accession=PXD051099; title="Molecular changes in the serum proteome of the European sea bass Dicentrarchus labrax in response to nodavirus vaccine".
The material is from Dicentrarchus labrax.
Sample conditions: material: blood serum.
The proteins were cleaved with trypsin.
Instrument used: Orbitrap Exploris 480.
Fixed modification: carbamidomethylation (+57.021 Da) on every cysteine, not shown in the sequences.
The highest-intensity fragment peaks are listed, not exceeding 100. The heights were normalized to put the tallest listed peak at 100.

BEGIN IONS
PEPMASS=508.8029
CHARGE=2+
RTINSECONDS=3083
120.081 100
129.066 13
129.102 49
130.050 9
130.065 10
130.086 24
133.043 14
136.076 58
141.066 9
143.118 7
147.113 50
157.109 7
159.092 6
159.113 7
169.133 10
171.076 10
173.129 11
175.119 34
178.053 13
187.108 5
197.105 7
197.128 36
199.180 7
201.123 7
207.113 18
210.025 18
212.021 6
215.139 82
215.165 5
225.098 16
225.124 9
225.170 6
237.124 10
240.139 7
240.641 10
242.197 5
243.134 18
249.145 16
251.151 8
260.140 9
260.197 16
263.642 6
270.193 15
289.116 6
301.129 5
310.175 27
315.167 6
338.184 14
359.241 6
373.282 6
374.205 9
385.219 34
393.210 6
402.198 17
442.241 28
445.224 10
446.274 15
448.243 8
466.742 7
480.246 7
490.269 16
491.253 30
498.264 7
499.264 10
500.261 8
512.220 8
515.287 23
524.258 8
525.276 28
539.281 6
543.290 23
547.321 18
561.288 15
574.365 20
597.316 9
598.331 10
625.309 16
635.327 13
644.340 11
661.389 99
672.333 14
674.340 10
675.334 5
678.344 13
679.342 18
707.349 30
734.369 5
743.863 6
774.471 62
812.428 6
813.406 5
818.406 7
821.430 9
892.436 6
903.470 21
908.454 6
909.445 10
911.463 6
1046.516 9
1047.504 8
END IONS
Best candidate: EIISSNILK (99%)
Modified residues: none | Elemental formula: C45H81N11O15 | Calculated monoisotopic mass: 1015.5914 Da | Explained intensity: 27% | Cleavages seen: 5 of 8 | Protein match: Complement C3 (LOC127354389, A0A8C4HN87) | Location: 943-951 | Protein's organism: Dicentrarchus labrax | Neutral mass: 1015.591 Da
Peak annotations:
129.102	y1-H2O
130.086	y1-NH3
147.113	y1
215.139	a2
225.124	b2-H2O
243.134	b2
260.197	y2
289.116	int(SSN)
315.167	int(SNI)
373.282	y3
402.198	int(ISSN)
661.389	y6
774.471	y7